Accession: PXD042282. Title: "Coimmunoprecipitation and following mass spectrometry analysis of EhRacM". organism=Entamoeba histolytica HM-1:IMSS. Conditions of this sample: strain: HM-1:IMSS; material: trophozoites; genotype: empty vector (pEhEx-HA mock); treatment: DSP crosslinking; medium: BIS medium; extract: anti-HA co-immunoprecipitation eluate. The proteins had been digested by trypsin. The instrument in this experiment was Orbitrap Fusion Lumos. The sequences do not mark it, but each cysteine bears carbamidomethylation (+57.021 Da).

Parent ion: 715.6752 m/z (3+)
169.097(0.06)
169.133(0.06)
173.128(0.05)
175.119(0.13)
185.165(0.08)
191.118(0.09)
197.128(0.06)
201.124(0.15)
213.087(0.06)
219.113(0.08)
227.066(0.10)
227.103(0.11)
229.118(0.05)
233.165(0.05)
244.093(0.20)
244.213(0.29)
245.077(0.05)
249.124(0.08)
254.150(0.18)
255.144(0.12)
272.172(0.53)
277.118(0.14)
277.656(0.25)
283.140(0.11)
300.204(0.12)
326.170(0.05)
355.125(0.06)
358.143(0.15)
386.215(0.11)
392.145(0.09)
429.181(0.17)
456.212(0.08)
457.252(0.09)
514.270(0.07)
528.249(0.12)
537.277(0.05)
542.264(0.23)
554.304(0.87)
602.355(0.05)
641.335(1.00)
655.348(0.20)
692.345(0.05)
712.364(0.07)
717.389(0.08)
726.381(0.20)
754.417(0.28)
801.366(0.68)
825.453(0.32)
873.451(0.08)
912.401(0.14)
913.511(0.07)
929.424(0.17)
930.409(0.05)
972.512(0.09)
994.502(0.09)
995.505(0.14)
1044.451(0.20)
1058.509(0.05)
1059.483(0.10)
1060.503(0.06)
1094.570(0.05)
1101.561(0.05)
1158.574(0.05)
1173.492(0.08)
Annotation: 175.119 [y(1)+ +R], 272.172 [y(2)+ +P], 386.215 [y(3)+ +N], 457.252 [y(4)+ +A], 554.304 [y(5)+ +P], 277.656 [y(5)++], 801.366 [y(7)+ +CS], 929.424 [y(8)+ +Q], 1044.451 [y(9)+ +D], 1173.492 [y(10)+ +E], 197.128 [b(2)+ +VP], 326.170 [b(3)+ +E], 528.249 [b(5)+ +MA], 641.335 [b(6)+ +L], 754.417 [b(7)+ +L], 825.453 [b(8)+ +A], 972.512 [b(9)+ +F], 1101.561 [b(10)+ +E], 255.144 [y(2)-NH3+], 537.277 [y(5)-NH3+], 912.401 [y(8)-NH3+], 456.212 [y(8)-H2O++], 169.133 [a(2)+], 169.097 [internal-PA], 191.118 [internal-AF-CO], 219.113 [internal-AF], 227.066 [internal-ED-H2O], 227.103 [internal-PE], 244.093 [internal-DQ], 245.077 [internal-ED], 249.124 [internal-FE-CO], 277.118 [internal-FE], 283.140 [internal-PAN], 358.143 [internal-PEM], 392.145 [internal-FED], 429.181 [internal-PEMA], 542.264 [internal-PEMAL], 655.348 [internal-PEMALL]
Candidate peptides:
#1 VPEMALLAFEDQCSPANPR (0.99)
Molecular formula: C92H145N25O30S2 | Calculated monoisotopic mass: 2144.0031 Da | Mass error: +0.3 ppm | Matched intensity: 76% | Backbone bonds with an ion: 15 of 18 | Residues the ladder does not order: V1-P2, M4-A5, C13-S14